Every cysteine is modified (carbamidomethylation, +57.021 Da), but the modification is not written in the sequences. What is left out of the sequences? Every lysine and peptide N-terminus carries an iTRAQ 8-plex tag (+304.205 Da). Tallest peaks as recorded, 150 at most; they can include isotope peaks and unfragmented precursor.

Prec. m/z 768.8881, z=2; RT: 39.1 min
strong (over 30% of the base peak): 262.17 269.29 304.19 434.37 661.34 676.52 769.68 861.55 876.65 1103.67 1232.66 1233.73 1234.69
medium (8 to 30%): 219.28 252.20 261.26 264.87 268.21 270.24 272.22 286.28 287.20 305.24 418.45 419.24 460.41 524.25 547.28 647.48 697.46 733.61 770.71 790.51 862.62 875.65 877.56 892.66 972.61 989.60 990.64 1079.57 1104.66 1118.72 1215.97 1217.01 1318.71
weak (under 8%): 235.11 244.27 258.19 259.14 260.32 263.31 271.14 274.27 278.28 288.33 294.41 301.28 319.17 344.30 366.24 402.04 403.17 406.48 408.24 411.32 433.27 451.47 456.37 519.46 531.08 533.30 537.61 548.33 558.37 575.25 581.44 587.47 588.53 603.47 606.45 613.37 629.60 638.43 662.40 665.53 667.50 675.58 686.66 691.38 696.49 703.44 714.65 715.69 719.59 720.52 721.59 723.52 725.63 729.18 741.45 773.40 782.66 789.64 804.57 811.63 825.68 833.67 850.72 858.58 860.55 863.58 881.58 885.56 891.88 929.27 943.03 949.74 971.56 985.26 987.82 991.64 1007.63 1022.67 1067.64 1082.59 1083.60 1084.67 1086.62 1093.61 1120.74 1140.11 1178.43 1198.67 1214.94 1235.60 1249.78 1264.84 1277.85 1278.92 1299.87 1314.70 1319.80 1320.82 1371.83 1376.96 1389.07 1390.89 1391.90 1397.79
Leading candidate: ELEAELEDER
Estimated probability: 0.99
Mods: only the fixed ones; Elemental formula: C57[13C]7H105N16[15N]O26; Monoisotopic mass: 1535.7622 Da; Backbone bonds with an ion: 8 of 9; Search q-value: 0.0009; Protein: Myosin-10 (Myh10, Q9JLT0)
Peak identities:
1233.73  b8+
304.19  y2+
434.37  b1+
1103.67  y9+
861.55  y7+
876.65  b5+
1234.69  b8+ isotope
661.34  y5+
676.52  b3+
286.28  y2-H2O+
990.64  y8+
877.56  b5+ isotope
790.51  y6+
1104.66  y9+ isotope
862.62  y7+ isotope
989.60  b6+
419.24  y3+
1118.72  b7+
972.61  y8-H2O+ or b6-NH3+
406.48  a1+
991.64  y8+ isotope
548.33  y4+
519.46  a2+
858.58  b5-H2O+
662.40  y5+ isotope
719.59  a4+
1086.62  y9-NH3+

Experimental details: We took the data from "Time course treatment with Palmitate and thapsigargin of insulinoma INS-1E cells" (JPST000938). The biological material was derived from Rattus rattus. Sample conditions: material: INS-1E insulinoma cells; strain: INS-1E. The sample was digested using trypsin. Acquisition details: instrument LTQ Orbitrap Velos, fragmentation CID. Low-resolution MS/MS; allow 0.5 m/z on fragment masses.